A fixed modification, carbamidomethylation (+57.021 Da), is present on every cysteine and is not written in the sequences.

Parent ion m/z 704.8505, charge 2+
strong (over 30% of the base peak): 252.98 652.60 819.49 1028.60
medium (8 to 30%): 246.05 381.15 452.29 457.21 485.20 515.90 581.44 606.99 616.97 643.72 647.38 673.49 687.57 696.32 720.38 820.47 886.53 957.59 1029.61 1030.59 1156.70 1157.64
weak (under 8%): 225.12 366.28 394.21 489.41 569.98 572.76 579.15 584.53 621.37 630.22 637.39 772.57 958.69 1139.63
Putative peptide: DHQAANVALAGGER
Assignment confidence: near certain
Monoisotopic mass: 1407.6855 Da
Precursor error: +0.7 ppm
Share of listed intensity explained: 43%
Bonds covered: 8 of 13
Source protein: DUF305 domain-containing protein (BK022_10350, A0A1S1P4X6)
Residues: 64-77
Organism: Methylorubrum extorquens
Order not shown by the fragments: A8-L9, A10-R14
Peak identities: a2 225.12 | b2 252.98 | b3 381.15 | b4 452.29 | y5 489.41 | y12-H2O++ 569.98 | y12++ 579.15 | b6 637.39 | y13++ 647.38 | y7 673.49 | y8 772.57 | y9 886.53 | y10 957.59 | y10 isotope 958.69 | y11 1028.60 | y11 isotope 1029.61 | y12-NH3 1139.63 | y12 1156.70 | y12 isotope 1157.64

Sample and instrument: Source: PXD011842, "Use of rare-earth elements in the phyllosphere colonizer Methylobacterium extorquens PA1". Source species: Methylorubrum extorquens PA1. Recorded for this sample: strain: PA1; material: bacterial cells. The enzyme used for digestion was trypsin. The mass spectrometer used was Orbitrap Fusion, with HCD as the fragmentation method. Fragments were measured at unit resolution, so match them within 0.5 m/z.